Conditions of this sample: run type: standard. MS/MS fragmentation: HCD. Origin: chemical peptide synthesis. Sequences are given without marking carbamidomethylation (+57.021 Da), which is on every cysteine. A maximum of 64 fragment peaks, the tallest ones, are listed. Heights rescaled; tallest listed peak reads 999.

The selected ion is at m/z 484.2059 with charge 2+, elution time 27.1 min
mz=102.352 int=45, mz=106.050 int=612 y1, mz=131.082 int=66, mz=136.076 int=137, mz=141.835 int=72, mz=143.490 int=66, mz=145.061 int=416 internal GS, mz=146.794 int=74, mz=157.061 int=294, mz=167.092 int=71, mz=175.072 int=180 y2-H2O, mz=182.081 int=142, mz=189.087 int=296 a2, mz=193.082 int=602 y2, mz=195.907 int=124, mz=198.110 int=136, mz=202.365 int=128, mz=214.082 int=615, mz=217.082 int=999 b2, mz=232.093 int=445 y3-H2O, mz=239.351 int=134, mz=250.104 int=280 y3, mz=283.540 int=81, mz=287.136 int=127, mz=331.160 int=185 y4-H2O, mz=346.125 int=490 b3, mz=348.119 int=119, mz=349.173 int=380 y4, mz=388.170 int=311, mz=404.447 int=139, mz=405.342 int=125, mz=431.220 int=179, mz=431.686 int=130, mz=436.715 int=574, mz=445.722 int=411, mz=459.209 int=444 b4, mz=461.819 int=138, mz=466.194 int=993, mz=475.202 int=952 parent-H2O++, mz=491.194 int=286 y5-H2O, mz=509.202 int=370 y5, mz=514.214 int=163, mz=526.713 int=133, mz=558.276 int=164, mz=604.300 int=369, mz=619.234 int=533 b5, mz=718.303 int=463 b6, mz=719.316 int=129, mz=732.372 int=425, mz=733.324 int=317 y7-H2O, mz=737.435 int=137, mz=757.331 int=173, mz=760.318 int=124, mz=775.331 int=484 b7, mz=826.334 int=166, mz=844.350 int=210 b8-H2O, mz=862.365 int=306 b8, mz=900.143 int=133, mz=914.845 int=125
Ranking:
1. TDELCVGSS (confidence 99%)
Molecular formula: C37H62N10O18S | Precursor mass error: +0.8 ppm | Bond coverage: 7 of 8